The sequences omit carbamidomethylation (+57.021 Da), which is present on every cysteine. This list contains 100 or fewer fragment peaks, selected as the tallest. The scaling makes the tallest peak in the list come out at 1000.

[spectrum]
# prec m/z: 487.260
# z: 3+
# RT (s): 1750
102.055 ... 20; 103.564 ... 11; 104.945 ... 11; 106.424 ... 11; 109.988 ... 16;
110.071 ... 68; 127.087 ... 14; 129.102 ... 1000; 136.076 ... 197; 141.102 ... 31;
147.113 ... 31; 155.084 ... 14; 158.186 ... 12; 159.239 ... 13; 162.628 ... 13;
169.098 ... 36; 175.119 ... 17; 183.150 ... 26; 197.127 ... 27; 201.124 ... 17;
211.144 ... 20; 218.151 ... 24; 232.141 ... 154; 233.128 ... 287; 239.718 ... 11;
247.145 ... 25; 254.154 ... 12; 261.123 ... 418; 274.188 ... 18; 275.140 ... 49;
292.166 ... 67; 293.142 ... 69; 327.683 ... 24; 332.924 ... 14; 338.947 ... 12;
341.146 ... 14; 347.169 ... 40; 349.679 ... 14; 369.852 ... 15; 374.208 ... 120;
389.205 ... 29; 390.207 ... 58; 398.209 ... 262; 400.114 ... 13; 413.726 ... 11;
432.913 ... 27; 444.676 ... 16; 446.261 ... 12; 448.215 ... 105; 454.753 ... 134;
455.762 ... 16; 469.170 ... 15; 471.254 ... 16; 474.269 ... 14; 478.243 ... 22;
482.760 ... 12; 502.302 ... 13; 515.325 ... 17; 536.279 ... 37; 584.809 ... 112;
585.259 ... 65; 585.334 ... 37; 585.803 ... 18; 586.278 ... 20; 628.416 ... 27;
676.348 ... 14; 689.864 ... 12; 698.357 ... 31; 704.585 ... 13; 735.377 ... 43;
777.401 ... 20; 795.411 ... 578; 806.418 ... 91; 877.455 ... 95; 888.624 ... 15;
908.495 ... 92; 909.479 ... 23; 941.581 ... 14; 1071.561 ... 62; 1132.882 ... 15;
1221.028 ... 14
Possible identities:
1. YKPYLPLHTN(deam)GR (prob. 99%)
PTMs: deamidation on N10
Matched intensity: 59%
Cleavages seen: 10 of 11
Source protein: Intermembrane lipid transfer protein VPS13C (VPS13C, Q709C8)
Location: 360-371
Measured neutral mass: 1458.758 Da
Residues the ladder does not order: Y1-K2
Annotation: 110.071 -> immonium H | 136.076 -> immonium Y | 175.119 -> y1 | 183.150 -> internal LP-CO | 211.144 -> internal LP | 232.141 -> y2 | 233.128 -> internal PY-CO | 261.123 -> internal PY | 275.140 -> b2-NH3 | 292.166 -> b2 | 293.142 -> y5^2 | 347.169 -> y3 | 349.679 -> y6^2 | 374.208 -> internal PYL | 389.205 -> y7-H2O^2 | 390.207 -> y10^3 | 398.209 -> y7^2 | 448.215 -> y4 | 454.753 -> y8^2 | 502.302 -> internal KPYL | 536.279 -> y9^2 | 584.809 -> y10^2 | 698.357 -> y6 | 777.401 -> y7-H2O | 795.411 -> y7 | 908.495 -> y8 | 1071.561 -> y9

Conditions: The sample analysed here came from Homo sapiens. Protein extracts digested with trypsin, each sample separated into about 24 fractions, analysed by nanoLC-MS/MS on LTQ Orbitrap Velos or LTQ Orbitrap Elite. Enzymatic digestion was performed using trypsin. MS/MS fragmentation: HCD.